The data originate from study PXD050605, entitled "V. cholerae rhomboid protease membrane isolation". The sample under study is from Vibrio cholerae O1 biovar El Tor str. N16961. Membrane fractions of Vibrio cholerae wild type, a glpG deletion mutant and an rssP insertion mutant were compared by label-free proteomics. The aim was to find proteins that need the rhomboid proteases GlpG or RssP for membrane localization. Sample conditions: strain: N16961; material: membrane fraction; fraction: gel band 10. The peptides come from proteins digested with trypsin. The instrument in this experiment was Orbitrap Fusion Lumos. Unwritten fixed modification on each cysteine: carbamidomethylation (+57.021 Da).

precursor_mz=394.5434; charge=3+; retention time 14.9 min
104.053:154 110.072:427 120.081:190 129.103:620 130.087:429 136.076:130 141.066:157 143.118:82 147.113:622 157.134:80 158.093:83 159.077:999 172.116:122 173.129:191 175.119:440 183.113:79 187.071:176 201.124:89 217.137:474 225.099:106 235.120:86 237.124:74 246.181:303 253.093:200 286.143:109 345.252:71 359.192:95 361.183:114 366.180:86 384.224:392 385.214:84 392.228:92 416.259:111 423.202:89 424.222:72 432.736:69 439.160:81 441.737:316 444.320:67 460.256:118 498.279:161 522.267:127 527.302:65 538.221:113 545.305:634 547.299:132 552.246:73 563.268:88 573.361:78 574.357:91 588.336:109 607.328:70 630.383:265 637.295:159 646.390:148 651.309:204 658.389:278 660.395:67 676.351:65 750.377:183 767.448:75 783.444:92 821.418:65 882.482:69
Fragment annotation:
- 110.072: immonium H
- 129.103: y(1)-H2O+
- 130.087: y(1)-NH3+
- 147.113: y(1)+
- 159.077: a(2)+
- 173.129: y(3)++
- 187.071: b(2)+
- 225.099: int. DH-CO
- 246.181: y(2)+
- 253.093: int. DH
- 345.252: y(3)+
- 366.180: int. LDH
- 384.224: y(7)++
- 423.202: int. LDHG
- 432.736: y(8)-H2O++
- 439.160: int. DHGE
- 441.737: y(8)++
- 444.320: y(4)+
- 498.279: y(9)++
- 552.246: b(5)+
- 573.361: y(5)+
- 630.383: y(6)+
- 767.448: y(7)+
- 882.482: y(8)+
Assignment: DALDHGEVVVK
Est. probability: 99%
Runners-up: none
Modified residues: none
Formula: C51H84N14O18
Monoisotopic mass: 1180.6088 Da
Bonds covered: 9 of 10
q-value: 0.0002
Precursor neutral mass: 1180.608 Da
Order taken from the database: D1-A2